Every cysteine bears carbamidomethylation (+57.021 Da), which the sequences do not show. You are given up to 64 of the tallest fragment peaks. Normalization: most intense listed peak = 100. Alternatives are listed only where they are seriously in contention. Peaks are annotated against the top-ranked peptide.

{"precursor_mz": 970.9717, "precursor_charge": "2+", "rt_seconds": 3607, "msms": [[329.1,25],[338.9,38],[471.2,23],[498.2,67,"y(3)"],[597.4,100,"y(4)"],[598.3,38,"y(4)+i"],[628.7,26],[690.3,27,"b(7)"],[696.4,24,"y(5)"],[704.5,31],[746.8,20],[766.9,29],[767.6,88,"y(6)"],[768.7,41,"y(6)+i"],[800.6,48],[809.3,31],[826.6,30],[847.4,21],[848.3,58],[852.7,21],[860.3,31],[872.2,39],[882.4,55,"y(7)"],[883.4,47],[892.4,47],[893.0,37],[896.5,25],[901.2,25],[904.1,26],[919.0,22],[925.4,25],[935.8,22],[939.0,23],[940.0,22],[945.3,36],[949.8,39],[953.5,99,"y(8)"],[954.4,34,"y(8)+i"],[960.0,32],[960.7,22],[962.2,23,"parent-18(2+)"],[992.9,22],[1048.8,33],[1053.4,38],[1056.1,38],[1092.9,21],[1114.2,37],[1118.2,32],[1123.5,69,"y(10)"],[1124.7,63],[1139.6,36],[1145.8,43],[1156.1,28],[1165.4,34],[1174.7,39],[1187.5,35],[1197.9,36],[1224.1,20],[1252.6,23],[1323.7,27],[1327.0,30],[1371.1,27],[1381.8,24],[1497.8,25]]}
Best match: GTSEEDAQAVADAVVWHR
Confidence: 99%
PTMs: none; Formula: C82H125N25O30; Theoretical neutral mass: 1939.9024 Da; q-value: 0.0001; Residues the ladder does not order: G1-A7, A9-V10, W16-R18

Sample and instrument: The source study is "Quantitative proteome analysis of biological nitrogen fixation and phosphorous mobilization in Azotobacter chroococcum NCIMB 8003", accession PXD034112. Recorded for this sample: organism: Azotobacter chroococcum; strain: NCIMB 8003; material: cells. Cleaved with trypsin. Data were collected with CID fragmentation on Orbitrap Fusion. Fragment m/z values are accurate only to about 0.5.